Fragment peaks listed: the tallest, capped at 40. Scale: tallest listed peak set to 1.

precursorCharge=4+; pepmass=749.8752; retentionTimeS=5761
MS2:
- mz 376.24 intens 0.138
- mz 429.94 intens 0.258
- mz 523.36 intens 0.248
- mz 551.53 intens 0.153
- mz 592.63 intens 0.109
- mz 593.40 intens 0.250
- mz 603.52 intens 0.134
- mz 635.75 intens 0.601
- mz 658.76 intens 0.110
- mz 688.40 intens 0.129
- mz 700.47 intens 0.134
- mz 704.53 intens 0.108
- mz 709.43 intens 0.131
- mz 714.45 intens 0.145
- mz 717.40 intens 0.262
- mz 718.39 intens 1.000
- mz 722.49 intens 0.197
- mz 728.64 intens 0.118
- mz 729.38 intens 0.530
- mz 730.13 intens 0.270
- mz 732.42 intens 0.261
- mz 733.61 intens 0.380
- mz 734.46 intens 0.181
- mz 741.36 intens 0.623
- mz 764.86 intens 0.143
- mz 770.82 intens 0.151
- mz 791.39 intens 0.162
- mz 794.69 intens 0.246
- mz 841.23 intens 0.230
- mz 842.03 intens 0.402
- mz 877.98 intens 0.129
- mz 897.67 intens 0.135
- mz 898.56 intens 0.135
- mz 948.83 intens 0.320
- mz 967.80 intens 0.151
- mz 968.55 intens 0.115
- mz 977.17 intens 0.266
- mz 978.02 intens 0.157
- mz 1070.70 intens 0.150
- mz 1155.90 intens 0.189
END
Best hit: (tmt)-SHFEQ(deam)WGTLTDC(cam)VVM(ox)RDPNTK(tmt)
Estimated probability: 75%
Not ruled out: (tmt)-SHFEQWGTLTDC(cam)VVM(ox)RDPNTK(tmt) as its M+1 isotope (15%)
Annotation (first sequence): 523.36 b_6++, 376.24 y_1, 897.67 y_13++, 603.52 y_8++, 700.47 b_10-H2O++, 709.43 b_10++, 688.40 y_4, 658.76 b_9++

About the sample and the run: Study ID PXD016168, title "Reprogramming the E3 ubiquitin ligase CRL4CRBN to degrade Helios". Species sampled: Homo sapiens. Sample details: run type: fraction series; strain: Jurkat; material: cells; health: T-cell acute lymphoblastic leukemia cell line; time: 4 hours; tmt channels: vehicle (DMSO) x3, ALV1 1 µM, ALV2 1 µM; fraction: 5. The protease here was trypsin. The spectra come from Orbitrap Fusion Lumos, and fragmentation was by CID. Expect fragment mass errors of up to 0.5 m/z.